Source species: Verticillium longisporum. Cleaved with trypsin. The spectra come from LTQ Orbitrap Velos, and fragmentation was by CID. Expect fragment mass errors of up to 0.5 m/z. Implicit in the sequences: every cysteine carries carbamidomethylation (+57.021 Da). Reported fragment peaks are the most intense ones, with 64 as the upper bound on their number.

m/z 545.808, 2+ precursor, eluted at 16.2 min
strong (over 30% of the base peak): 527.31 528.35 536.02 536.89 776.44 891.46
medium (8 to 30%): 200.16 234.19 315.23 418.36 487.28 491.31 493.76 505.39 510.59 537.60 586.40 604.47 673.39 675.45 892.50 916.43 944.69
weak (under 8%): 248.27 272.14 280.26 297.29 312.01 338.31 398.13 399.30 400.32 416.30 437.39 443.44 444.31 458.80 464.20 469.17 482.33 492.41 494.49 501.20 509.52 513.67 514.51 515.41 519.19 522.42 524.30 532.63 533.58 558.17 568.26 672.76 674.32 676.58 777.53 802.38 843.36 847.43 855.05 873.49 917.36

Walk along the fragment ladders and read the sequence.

For the precursor at m/z 545.808 in charge state 2+, the neutral mass is 1089.601 Da.

Reading from the C-terminal end, the y series starts at water plus a proton (19.018):
y2 248.27: +229.25 = possibly D + N, or K/Q + T (order not shown)
y4 418.36: +170.09 = possibly A + V, or G + L/I (order not shown)
y5 505.39: +87.03 = S
y6 604.47: +99.08 = V
y7 675.45: +70.98 = A
y8 776.44: +100.99 = T
y9 891.46: +115.02 = D
What remains between the final y ion and the whole peptide (MH+)? 199.15 = possibly A + K/Q (order not shown)

b-ion series, N-terminus onward, starting at 1.007 (a proton):
b2 200.16: +199.15 = possibly A + K/Q (order not shown)
b3 315.23: +115.07 = D
b4 416.30: +101.07 = T
b5 487.28: +70.98 = A
b6 586.40: +99.12 = V
b7 673.39: +86.99 = S
b(n) 944.69: +271.30 = possibly D + R (order not shown)
Spacing between the final b ion and MH+ minus water: 127.91 = K/Q

Between the cleavages of b 944.69 and y 248.27, by the precursor mass: 101.34 = T

These singly charged ions give only part of the sequence: [199.15]DTAVS[170.09]T(K/Q).

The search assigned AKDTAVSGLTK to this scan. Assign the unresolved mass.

199.15: AK, 199.132 by calculation
170.09: GL, 170.106 by calculation
Its calculated mass is 1089.603 Da, and the precursor gives 1089.601.

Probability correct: 99%
Fragment assignments:
| m/z | ion |
|---|---|
| 891.46 | y9 |
| 536.89 | precursor-H2O^2 |
| 776.44 | y8 |
| 604.47 | y6 |
| 505.39 | y5 |
| 510.59 | y10^2 |
| 675.45 | y7 |
| 892.50 | y9 M+1 |
| 200.16 | b2 |
| 315.23 | b3 |
| 586.40 | b6 |
| 487.28 | b5 |
| 673.39 | b7 |
| 418.36 | y4 |
| 944.69 | b10 |
| 777.53 | y8 M+1 |
| 297.29 | b3-H2O |
| 416.30 | b4 |
| 399.30 | b4-NH3 |
| 568.26 | b6-H2O |
| 676.58 | y7 M+1 |
| 873.49 | y9-H2O |
| 248.27 | y2 |
| 338.31 | y7^2 |